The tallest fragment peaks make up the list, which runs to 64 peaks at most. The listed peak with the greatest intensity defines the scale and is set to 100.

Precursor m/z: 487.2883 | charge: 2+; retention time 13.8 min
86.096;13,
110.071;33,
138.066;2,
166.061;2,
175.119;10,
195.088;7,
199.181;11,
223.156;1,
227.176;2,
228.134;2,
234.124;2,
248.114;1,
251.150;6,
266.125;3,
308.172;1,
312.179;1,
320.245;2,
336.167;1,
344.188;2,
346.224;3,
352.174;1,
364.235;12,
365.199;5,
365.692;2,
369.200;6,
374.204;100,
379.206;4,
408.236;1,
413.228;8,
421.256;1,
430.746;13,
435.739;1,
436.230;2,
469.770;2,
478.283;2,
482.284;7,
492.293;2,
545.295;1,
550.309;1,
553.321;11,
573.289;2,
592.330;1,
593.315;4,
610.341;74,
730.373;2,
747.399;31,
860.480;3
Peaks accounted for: 86.096 Imm-L/I, 110.071 Imm-H, 175.119 y1, 195.088 HG internal, 199.181 a2, 223.156 LH-CO internal, 227.176 b2, 251.150 LH internal, 266.125 HGA internal, 308.172 LHG internal, 312.179 y2, 346.224 b3-H2O, 352.174 y3-NH3, 364.235 b3, 365.692 y7-NH3++, 369.200 y3, 374.204 y7++, 421.256 b4, 430.746 y8++, 478.283 prec-H2O++, 482.284 y4, 492.293 b5, 553.321 y5, 593.315 y6-NH3, 610.341 y6, 730.373 y7-NH3, 747.399 y7, 860.480 y8
Rank 1: ILHGAIGHR (0.99)
Modifications: none | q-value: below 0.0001 | Source protein: Eukaryotic initiation factor-3 subunit 10, putative (TGME49_201680, S8GP08) | Position in protein: 29-37 | Observed mass: 972.562 Da | Order not fixed by the main ion series: none

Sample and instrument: The sample derives from Toxoplasma gondii ME49. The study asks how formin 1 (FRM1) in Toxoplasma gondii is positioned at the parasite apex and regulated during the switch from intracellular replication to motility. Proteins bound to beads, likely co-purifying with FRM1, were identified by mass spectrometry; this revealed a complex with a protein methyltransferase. Sample details: strain: ME49; extract: in-gel tryptic digest. The protease here was trypsin. The mass spectrometer was Orbitrap Eclipse.